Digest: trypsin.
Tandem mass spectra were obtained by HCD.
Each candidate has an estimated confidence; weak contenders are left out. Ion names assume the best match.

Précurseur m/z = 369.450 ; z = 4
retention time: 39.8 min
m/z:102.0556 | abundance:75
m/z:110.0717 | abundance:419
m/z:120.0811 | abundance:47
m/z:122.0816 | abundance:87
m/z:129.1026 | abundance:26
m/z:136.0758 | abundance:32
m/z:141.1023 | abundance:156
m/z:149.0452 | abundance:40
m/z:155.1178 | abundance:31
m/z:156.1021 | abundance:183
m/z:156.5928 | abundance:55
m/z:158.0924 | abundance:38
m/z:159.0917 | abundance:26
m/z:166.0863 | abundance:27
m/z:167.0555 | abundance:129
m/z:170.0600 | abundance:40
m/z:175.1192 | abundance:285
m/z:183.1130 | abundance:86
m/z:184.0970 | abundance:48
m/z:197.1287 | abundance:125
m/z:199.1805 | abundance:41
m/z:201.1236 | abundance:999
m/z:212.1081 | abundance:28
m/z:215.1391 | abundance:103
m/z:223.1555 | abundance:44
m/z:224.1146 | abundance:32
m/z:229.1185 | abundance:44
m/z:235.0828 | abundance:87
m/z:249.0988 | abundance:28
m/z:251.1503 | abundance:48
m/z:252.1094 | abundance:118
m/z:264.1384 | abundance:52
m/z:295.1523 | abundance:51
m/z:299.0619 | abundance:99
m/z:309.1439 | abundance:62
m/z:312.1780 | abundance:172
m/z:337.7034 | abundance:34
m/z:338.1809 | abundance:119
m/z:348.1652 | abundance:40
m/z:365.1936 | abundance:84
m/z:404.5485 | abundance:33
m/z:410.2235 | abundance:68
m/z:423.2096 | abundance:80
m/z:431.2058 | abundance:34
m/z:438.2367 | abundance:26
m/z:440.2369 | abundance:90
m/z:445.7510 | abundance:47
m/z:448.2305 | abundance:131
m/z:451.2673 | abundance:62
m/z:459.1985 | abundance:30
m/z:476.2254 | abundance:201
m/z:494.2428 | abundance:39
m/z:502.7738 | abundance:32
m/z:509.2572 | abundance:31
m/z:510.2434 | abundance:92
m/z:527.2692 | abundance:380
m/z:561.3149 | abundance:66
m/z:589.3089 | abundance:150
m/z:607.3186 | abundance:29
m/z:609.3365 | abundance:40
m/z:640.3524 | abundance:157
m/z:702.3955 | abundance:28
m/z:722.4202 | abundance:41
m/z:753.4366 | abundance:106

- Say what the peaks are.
  y1 +R (175.1192) | y2 +H (312.1780) | y2^2 (156.5928) | y3 +Q (440.2369) | y4 +S (527.2692) | y4^2 (264.1384) | y5 +I (640.3524) | y6 +L (753.4366) | y7^2 +H (445.7510) | y8^2 +N (502.7738) | b2 +DI (229.1185) | y1-NH3 (158.0924) | y2-NH3 (295.1523) | y3-NH3 (423.2096) | y3-NH3^2 (212.1081) | y4-H2O (509.2572) | y4-NH3 (510.2434) | a2 (201.1236) | prec-NH3^4 (365.1936) | HL-CO internal (223.1555) | NH-CO internal (224.1146) | HL internal (251.1503) | NH internal (252.1094) | HLIS internal (451.2673) | immonium E (102.0556) | immonium H (110.0717)

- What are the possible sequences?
  DIELNHLISQHR, 0.99

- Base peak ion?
  m/z 201.1236 corresponds to a2, i.e. the first 2 residues (DI), charge 1+, minus CO.

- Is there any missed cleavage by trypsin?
  No site was missed.

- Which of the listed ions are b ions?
  b2.

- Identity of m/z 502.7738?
  Identity of m/z 502.7738: y8^2 - the last 8 residues (NHLISQHR), charge 2+.